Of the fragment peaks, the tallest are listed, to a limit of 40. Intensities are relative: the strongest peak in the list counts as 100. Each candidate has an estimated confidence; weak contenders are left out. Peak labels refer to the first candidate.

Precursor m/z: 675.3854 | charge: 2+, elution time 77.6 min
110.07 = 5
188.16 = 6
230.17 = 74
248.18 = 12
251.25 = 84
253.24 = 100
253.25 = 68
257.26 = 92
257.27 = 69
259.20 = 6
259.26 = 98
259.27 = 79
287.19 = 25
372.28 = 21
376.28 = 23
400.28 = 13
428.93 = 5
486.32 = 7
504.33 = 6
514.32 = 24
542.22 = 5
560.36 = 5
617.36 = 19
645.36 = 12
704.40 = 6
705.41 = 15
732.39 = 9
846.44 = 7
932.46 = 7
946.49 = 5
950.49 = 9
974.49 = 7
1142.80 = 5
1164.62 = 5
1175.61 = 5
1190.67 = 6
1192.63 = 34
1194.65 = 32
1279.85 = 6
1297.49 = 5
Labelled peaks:
* 376.28 = y1 +K(+229.16)
* 504.33 = y2 +Q
* 705.41 = y5 +SGG
* 950.49 = y7 +NM
* 287.19 = b1 +(+229.16)-G
* 400.28 = b2 +I
* 514.32 = b3 +N
* 645.36 = b4 +M
* 732.39 = b5 +S
* 846.44 = b7 +GG
* 974.49 = b8 +Q
* 259.20 = a1
* 372.28 = a2
* 486.32 = a3
* 617.36 = a4
* 704.40 = a5
* 230.17 = whole tag
Putative peptide: (+229.16)-GINMSGGQK(+229.16) [99%]
Elemental formula: C51[13C]8H102N14[15N]2O17S | Calculated mass: 1348.7539 Da | Error: +1.8 ppm | Explained intensity: 28% | Cleavages seen: 7 of 8 | Protein: ATP-binding cassette, subfamily C (CFTR/MRP), member 5 (MGAL_10B013938, A0A8B6DL35) | Species: Mytilus galloprovincialis | Neutral mass: 1348.756 Da

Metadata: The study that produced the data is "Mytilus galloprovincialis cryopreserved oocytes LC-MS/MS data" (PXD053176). The sample is from Mytilus galloprovincialis. Recorded for this sample: material: oocytes; multiplexed conditions: seawater control, DMSO 1.5 M, ethylene glycol 1.5 M, each cryoprotectant with flash freezing or monitored slow freezing; fraction: 6. Peptides were produced with trypsin as the protease. Run on LTQ Orbitrap Elite.